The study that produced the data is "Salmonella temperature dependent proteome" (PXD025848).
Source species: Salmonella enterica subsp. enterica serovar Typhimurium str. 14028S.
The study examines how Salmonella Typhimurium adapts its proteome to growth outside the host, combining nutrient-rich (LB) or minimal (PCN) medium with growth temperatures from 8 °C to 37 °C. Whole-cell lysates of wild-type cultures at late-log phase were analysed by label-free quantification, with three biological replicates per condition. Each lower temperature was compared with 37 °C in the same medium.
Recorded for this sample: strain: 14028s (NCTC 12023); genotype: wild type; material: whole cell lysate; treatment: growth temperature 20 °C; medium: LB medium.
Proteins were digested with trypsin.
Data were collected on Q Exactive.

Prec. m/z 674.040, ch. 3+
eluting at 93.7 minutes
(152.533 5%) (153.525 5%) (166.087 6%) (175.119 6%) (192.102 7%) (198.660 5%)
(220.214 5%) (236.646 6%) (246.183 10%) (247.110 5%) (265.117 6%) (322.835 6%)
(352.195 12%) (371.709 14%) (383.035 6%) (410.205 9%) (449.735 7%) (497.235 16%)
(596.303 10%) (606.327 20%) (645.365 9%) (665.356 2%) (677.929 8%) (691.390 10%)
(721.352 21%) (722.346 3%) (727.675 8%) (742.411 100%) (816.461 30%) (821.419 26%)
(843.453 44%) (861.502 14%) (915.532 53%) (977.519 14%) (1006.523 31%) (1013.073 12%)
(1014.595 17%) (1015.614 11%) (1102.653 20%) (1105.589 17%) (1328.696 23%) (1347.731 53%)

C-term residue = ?
Lysine, K.

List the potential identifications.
{"YNSKLPIVVYTPANVDVK": "firm"}

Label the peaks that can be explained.
246.183 = y2+, 645.365 = y6+, 742.411 = y7+, 371.709 = y7++, 843.453 = y8+, 1006.523 = y9+, 1105.589 = y10+, 606.327 = b5+, 352.195 = b6++, 816.461 = b7+, 915.532 = b8+, 1014.595 = b9+, 247.110 = int YT-H2O, 265.117 = int YT, 497.235 = int PANVD, 596.303 = int PANVDV